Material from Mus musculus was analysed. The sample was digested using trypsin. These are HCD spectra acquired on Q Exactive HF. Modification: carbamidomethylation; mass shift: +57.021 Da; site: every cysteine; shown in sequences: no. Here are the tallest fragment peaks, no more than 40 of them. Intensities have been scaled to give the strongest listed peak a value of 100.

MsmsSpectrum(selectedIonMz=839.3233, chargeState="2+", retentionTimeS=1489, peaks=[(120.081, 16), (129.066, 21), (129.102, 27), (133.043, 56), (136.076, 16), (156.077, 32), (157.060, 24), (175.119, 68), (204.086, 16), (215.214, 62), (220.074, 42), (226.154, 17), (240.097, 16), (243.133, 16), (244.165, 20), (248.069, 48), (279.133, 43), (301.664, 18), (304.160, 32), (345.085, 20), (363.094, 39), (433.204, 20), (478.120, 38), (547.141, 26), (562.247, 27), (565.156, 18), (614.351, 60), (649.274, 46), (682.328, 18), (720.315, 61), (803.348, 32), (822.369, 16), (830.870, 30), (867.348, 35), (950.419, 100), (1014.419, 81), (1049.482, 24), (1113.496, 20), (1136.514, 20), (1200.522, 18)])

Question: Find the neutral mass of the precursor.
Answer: The m/z less the proton mass (1.00728), all multiplied by 2, is 1676.632 Da.

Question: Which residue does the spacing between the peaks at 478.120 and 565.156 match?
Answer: With a residue mass of 87.032, serine (S) matches the gap of 87.036.

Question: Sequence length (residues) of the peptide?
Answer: The peptide is 14 residues long.

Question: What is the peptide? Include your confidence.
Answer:
  CSDDSVFM[Oxidation]ASEEER (99%)

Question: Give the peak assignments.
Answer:
  120.081 Imm-F
  133.043 a1+
  175.119 y1+
  220.074 a2+
  248.069 b2+
  304.160 y2+
  345.085 b3-H2O+
  363.094 b3+
  433.204 y3+
  478.120 b4+
  547.141 b5-H2O+
  562.247 y4+
  565.156 b5+
  649.274 y5+
  720.315 y6+
  803.348 y7-CH4SO+
  867.348 y7+
  950.419 y8-CH4SO+
  1014.419 y8+
  1049.482 y9-CH4SO+
  1113.496 y9+
  1136.514 y10-CH4SO+
  1200.522 y10+

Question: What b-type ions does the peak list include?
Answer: b2, b3, b4 and b5.

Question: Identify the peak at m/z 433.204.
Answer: The ion observed at m/z 433.204 is y3+. It represents the last 3 residues (EER), charge 1+.